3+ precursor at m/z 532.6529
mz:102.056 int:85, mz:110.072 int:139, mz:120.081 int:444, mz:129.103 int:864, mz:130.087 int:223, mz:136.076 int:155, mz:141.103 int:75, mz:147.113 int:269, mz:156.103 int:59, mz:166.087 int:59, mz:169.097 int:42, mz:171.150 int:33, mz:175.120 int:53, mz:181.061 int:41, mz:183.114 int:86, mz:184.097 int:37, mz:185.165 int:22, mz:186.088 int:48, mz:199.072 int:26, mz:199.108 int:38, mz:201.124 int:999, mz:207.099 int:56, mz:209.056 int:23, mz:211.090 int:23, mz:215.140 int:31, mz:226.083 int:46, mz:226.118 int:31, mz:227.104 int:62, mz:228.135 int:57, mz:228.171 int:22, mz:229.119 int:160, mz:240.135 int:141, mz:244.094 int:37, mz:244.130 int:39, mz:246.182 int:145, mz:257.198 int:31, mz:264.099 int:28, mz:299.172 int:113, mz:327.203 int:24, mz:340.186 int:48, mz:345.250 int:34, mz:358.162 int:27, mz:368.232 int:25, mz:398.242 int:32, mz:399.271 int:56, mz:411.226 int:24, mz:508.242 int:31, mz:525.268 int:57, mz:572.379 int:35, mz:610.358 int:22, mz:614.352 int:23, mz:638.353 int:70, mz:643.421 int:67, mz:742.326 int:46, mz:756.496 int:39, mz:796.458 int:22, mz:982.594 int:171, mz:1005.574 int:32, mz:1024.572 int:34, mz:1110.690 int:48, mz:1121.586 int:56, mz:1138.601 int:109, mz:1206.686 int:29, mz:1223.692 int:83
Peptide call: DLEKKPELANIVVK
Assignment confidence: 0.99
Molecular formula: C72H126N18O22; Calculated mass: 1594.9294 Da; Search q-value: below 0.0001; Measured neutral mass: 1594.937 Da
Assignments: imm. E 102.056, y1-H2O 129.103, y1-NH3 130.087, y1 147.113, int. AN 186.088, int. PE-CO 199.108, a2 201.124, int. PE 227.104, int. NI 228.135, y2-H2O 228.171, b2 229.119, y2 246.182, int. KK 257.198, int. LAN 299.172, int. NIV 327.203, int. PEL 340.186, y3 345.250, b3 358.162, int. ANIV 398.242, int. PELA 411.226, int. PELAN 525.268, y5 572.379, b5 614.352, int. PELANI 638.353, y6 643.421, y7 756.496, y9 982.594, b9 1024.572, y10 1110.690, b10-NH3 1121.586, b10 1138.601

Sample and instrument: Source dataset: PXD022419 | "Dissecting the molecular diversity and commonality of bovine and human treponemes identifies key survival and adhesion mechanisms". The peptides come from proteins digested with trypsin. Instrument: Q Exactive.